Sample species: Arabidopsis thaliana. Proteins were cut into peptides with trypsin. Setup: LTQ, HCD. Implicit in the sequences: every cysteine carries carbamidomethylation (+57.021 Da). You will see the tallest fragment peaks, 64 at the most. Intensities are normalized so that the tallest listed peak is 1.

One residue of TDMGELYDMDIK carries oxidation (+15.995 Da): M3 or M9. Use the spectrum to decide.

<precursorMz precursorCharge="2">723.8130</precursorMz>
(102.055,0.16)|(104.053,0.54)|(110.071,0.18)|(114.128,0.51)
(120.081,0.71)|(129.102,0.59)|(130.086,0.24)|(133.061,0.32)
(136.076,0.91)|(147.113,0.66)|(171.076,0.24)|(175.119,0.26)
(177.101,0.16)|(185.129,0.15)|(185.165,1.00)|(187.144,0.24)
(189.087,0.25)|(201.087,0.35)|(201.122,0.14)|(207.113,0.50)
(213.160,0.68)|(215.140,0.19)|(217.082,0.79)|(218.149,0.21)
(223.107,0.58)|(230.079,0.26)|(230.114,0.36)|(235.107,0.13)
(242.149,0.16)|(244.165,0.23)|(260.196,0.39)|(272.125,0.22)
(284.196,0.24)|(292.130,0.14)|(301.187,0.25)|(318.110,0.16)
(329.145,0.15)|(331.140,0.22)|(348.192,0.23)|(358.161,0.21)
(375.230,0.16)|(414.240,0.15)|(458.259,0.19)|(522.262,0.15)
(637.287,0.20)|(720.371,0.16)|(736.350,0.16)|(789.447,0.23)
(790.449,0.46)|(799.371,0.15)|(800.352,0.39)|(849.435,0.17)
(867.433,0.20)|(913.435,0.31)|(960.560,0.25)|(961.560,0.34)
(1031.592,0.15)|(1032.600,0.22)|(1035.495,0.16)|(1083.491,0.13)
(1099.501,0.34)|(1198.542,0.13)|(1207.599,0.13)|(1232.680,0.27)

What is seen for y6 at 800.352, y7 at 913.435 and y9 at 1099.501 fits M9 and does not fit M3. The modification is on M9: TDMGELYDM(ox)DIK.

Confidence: 99%
Interpreted peaks:
- y1, 147.113
- y2, 260.196
- y3, 375.230
- y4, 522.262
- y5, 637.287
- y6, 800.352
- y7, 913.435
- y9, 1099.501
- b2, 217.082
- y1-H2O, 129.102
- y1-NH3, 130.086
- y4-CH4SO, 458.259
- y6-CH4SO, 736.350
- y7-CH4SO, 849.435
- y9-CH4SO, 1035.495
- a2, 189.087
- internal MGE, 318.110
- imm E, 102.055
- imm M, 104.053
- imm Y, 136.076